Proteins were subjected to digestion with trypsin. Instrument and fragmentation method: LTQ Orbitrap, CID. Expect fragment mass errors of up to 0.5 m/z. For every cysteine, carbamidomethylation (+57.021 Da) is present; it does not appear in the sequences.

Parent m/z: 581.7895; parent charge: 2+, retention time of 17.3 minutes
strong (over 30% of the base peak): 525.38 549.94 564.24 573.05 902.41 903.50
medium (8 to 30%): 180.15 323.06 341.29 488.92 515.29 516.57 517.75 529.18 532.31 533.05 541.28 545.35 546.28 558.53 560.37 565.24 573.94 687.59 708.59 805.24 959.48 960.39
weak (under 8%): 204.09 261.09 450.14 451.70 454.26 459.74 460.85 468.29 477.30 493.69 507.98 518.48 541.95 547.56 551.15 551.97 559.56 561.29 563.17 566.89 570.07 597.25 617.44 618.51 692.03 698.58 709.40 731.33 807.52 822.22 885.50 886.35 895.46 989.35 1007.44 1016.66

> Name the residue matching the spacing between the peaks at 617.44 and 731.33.
Taking the difference yields 113.89, in agreement with asparagine (N), residue mass 114.04.

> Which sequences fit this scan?
IM[+15.9949]GNNYIHGK
Reliability: 99%

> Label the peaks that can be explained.
204.09 -> y2 | 341.29 -> y3 | 454.26 -> y4 | 617.44 -> y5 | 731.33 -> y6 | 902.41 -> y8 | 525.38 -> y9++ | 261.09 -> b2 | 546.28 -> b5 | 822.22 -> b7 | 959.48 -> b8 | 1016.66 -> b9 | 885.50 -> y8-NH3 | 529.18 -> b5-NH3 | 805.24 -> b7-NH3 | 573.05 -> parent-H2O++ | 903.50 -> y8 13C | 960.39 -> b8 13C

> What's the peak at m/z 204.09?
m/z 204.09 corresponds to y2, i.e. the last 2 residues (GK), charge 1+.

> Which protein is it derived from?
Elongation factor 2 (Tb10.70.2650, Q38BE4), residues 413 to 422.